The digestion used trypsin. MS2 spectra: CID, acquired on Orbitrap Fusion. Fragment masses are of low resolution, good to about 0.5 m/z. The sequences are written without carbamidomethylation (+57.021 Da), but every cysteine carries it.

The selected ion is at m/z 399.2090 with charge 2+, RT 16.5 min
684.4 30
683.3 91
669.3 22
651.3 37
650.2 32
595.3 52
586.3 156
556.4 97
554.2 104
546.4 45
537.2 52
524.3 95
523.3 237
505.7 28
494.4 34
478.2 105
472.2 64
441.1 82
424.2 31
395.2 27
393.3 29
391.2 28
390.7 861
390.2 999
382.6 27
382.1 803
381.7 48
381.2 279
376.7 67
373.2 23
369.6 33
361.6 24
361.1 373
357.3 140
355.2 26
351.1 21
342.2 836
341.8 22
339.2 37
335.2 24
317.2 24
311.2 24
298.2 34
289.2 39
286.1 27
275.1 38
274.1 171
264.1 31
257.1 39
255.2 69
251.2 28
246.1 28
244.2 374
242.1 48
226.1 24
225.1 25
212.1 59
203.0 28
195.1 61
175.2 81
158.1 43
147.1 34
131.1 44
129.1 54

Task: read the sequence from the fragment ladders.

The precursor ion at m/z 399.2090 carries charge 2+, so its neutral mass is 796.403 Da.

Starting from water plus a proton (19.018), the y series reads from the C-terminus:
y1 147.1: +128.1 = K/Q
y2 244.2: +97.1 = P
y3 357.3: +113.1 = L/I
y4 472.2: +114.9 = D
y5 586.3: +114.1 = N
y6 683.3: +97.0 = P
Step from the final y ion to the whole peptide (MH+): 114.1 = N

b series, reading in from the N-terminus, initial value a proton (1.007):
b2 212.1: +211.1 = possibly N + P
b4 441.1: +229.0 = possibly D + N, or K/Q + T
b5 554.2: +113.1 = L/I
b6 651.3: +97.1 = P
Remaining mass between the last b ion and MH+ - H2O: 128.1 = K/Q

The peptide matched here is NPNDLPK; its mass is calculated as 796.408 Da. Telling L from I or K from Q takes more than these masses.

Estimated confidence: 99%
Fragment assignments:
* 147.1 = y1
* 244.2 = y2
* 357.3 = y3
* 472.2 = y4
* 586.3 = y5
* 683.3 = y6
* 342.2 = y6²⁺
* 212.1 = b2
* 441.1 = b4
* 554.2 = b5
* 651.3 = b6
* 129.1 = y1-H2O
* 339.2 = y3-H2O
* 195.1 = b2-NH3
* 424.2 = b4-NH3
* 537.2 = b5-NH3
* 298.2 = a3
* 390.2 = prec-H2O²⁺
* 684.4 = y6 M+1